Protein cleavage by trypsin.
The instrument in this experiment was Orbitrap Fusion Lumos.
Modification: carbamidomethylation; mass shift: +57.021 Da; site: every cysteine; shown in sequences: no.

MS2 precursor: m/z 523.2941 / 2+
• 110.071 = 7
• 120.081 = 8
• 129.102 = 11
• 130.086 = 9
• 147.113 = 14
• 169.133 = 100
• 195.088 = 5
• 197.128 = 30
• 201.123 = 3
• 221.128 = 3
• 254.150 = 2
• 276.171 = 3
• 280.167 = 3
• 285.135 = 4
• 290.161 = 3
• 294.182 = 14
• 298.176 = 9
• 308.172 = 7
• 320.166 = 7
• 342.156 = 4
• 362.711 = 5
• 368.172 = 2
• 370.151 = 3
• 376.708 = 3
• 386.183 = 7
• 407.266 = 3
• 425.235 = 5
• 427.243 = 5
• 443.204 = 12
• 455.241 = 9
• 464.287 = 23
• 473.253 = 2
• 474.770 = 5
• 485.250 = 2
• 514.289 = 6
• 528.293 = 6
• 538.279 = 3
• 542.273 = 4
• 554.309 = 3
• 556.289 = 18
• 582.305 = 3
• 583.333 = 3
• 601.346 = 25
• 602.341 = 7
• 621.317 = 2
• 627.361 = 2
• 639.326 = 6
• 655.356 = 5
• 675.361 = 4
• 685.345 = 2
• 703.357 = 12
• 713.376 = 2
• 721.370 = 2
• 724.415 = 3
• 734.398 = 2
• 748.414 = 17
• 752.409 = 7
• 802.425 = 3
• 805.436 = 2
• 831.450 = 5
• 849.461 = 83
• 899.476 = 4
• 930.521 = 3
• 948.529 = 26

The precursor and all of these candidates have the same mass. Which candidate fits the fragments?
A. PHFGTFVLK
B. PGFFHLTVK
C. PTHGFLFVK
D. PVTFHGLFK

Choice D (PVTFHGLFK).

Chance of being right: 99%
Assigned peaks: 147.113 -> y(1), 294.182 -> y(2), 407.266 -> y(3), 464.287 -> y(4), 601.346 -> y(5), 748.414 -> y(6), 849.461 -> y(7), 425.235 -> y(7)(2+), 948.529 -> y(8), 474.770 -> y(8)(2+), 197.128 -> b(2), 298.176 -> b(3), 582.305 -> b(5), 639.326 -> b(6), 320.166 -> b(6)(2+), 752.409 -> b(7), 376.708 -> b(7)(2+), 899.476 -> b(8), 129.102 -> y(1)-H2O, 130.086 -> y(1)-NH3, 276.171 -> y(2)-H2O, 831.450 -> y(7)-H2O, 930.521 -> y(8)-H2O, 280.167 -> b(3)-H2O, 621.317 -> b(6)-H2O, 734.398 -> b(7)-H2O, 169.133 -> a(2), 554.309 -> a(5), 724.415 -> a(7), 514.289 -> p-H2O(2+), 195.088 -> int. HG, 201.123 -> int. VT, 285.135 -> int. FH, 308.172 -> int. HGL, 342.156 -> int. FHG, 368.172 -> int. TFH-H2O, 386.183 -> int. TFH, 443.204 -> int. TFHG, 455.241 -> int. FHGL, 485.250 -> int. VTFH, 110.071 -> H immonium, 120.081 -> F immonium